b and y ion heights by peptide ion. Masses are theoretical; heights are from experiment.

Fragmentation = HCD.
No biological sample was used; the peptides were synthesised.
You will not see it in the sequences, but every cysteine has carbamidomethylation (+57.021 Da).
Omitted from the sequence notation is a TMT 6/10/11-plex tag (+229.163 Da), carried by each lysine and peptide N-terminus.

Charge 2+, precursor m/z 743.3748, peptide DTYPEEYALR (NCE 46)
175.1190 100 y1
288.2030 11 y2
345.1971 94 b1
359.2401 9 y3
446.2448 78 b2
522.3035 21 y4
609.3082 87 b3
651.3461 11 y5
706.3609 7 b4
780.3887 3 y6
835.4035 32 b5
877.4414 10 y7
964.4461 16 b6
1040.5048 3 y8
1127.5094 1 b7
1141.5524 7 y9

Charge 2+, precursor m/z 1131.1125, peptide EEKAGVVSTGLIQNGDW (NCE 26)
205.0972 2 y1
320.1241 2 y2
359.2128 4 b1
488.2554 5 b2
491.1885 6 y4
619.2471 28 y5
629.8740 3 b8^2
680.3978 3 b9^2
708.9086 10 b10^2
732.3311 9 y6
765.4506 36 b11^2
821.9926 45 b12^2
845.5133 5 b3
886.0219 50 b13^2
902.4366 5 y8
916.5504 6 b4
943.0434 34 b14^2
971.5541 17 b15^2
973.5718 3 b5
1003.4843 4 y9
1029.0676 100 b16^2
1072.6403 12 b6
1090.5164 8 y10
1171.7087 19 b7
1189.5848 3 y11
1258.7407 5 b8
1359.7885 3 b9
1416.8098 2 b10
1529.8939 4 b11
1642.9780 5 b12

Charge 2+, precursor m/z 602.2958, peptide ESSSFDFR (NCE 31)
175.1190 6 y1
322.1874 100 y2
359.2128 5 b1
446.2448 2 b2
533.2769 2 b3
620.3089 4 b4
758.3468 1 y6
767.3773 4 b5
845.3788 5 y7
882.4042 93 b6
1029.4727 3 b7

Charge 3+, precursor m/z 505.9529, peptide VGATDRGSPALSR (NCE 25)
175.1190 36 y1
262.1510 3 y2
272.1661 15 y5^2
315.6821 2 y6^2
329.2386 8 b1
375.2350 2 y3
386.2601 2 b2
415.2401 30 b6^2
422.2434 100 y8^2
443.7508 7 b7^2
446.2722 3 y4
457.2972 8 b3
479.7569 4 y9^2
487.2668 22 b8^2
530.2807 3 y10^2
543.3250 28 y5
558.3448 5 b4
571.3118 25 b10^2
594.3100 21 y12^2
627.8538 44 b11^2
630.3569 6 y6
671.3698 54 b12^2
673.3718 51 b5
687.3784 25 y7

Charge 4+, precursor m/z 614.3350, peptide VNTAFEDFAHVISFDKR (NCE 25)
175.1190 2 y1
266.6920 100 y2^2
410.9101 12 y8^3
434.5891 4 y9^3
441.2558 2 y5^2
443.2816 2 b2
483.6119 14 y10^3
497.7978 12 y6^2
521.9542 7 y11^3
532.3768 3 y2
544.3292 12 b3
547.3320 16 y7^2
564.9684 5 y12^3
613.9912 9 y13^3
615.8615 37 y8^2
637.6702 1 y14^3
651.3800 18 y9^2
681.3380 9 b10^2
724.9142 11 y10^2
730.8722 9 b11^2
760.7404 2 b16^3
762.4348 10 b5
782.4277 17 y11^2
787.4142 3 b12^2
846.9490 12 y12^2
891.4774 5 b6
920.4832 11 y13^2
961.9779 28 b15^2
1006.5043 11 b7
1153.5728 1 b8
1224.6099 2 b9

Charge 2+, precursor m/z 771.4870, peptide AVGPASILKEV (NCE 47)
301.2073 100 b1
400.2757 34 b2
457.2972 26 b3
554.3500 2 b4
604.3867 14 y3
625.3871 10 b5
712.4191 20 b6
717.4708 9 y4
825.5032 5 b7
830.5549 2 y5
917.5869 2 y6
938.5872 2 b8
1085.6768 1 y8
1142.6982 3 y9

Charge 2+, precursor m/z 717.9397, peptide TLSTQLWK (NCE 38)
331.2179 25 b1
376.2757 100 y1
444.3019 15 b2
531.3340 20 b3
562.3550 29 y2
675.4391 16 y3
760.4402 23 b5
803.4977 8 y4
873.5243 21 b6
904.5453 8 y5
991.5774 13 y6
1059.6036 11 b7
1104.6615 8 y7

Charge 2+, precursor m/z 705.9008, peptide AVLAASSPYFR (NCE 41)
175.1190 65 y1
301.2073 100 b1
322.1874 10 y2
400.2757 69 b2
485.2507 2 y3
513.3598 54 b3
582.3035 27 y4
584.3969 59 b4
655.4340 35 b5
669.3355 9 y5
742.4661 22 b6
756.3675 9 y6
827.4046 13 y7
829.4981 15 b7
898.4418 22 y8
1011.5258 23 y9
1110.5942 17 y10